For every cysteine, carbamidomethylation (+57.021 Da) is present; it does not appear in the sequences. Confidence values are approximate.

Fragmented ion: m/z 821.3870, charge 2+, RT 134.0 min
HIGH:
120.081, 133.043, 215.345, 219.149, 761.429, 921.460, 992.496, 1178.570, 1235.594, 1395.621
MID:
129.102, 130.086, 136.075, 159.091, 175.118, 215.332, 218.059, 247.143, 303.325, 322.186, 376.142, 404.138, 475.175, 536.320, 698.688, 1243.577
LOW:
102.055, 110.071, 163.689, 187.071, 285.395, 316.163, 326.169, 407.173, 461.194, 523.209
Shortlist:
* VFCGWACPQTIFR: 0.99
Mass error: +0.2 ppm
Cleavages seen: 9 of 12
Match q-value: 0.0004
Residues the ladder does not order: V1-F2, P8-Q9, T10-I11
Ion assignments: 120.081 = Imm-F, 133.043 = Imm-C(cam), 159.091 = Imm-W, 175.118 = y_1, 218.059 = internal-CG, 219.149 = a_2, 247.143 = b_2, 322.186 = y_2, 404.138 = internal-CGW, 407.173 = b_3, 475.175 = internal-CGWA, 536.320 = y_4, 761.429 = y_6, 921.460 = y_7, 992.496 = y_8, 1178.570 = y_9, 1235.594 = y_10, 1395.621 = y_11

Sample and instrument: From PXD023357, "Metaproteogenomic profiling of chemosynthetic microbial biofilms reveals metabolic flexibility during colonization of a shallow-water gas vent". Recorded for this sample: organism: microbial mat metagenome (Epsilon- and Gammaproteobacteria); material: filamentous microbial biofilm; setting: shallow-water marine gas vent, about 3 m depth; extract: total protein, Laemmli buffer and urea, in-gel trypsin digest; method: label-free nanoLC-MS/MS, C18, Q Exactive HF, data-dependent acquisition. Proteins were cut into peptides with trypsin.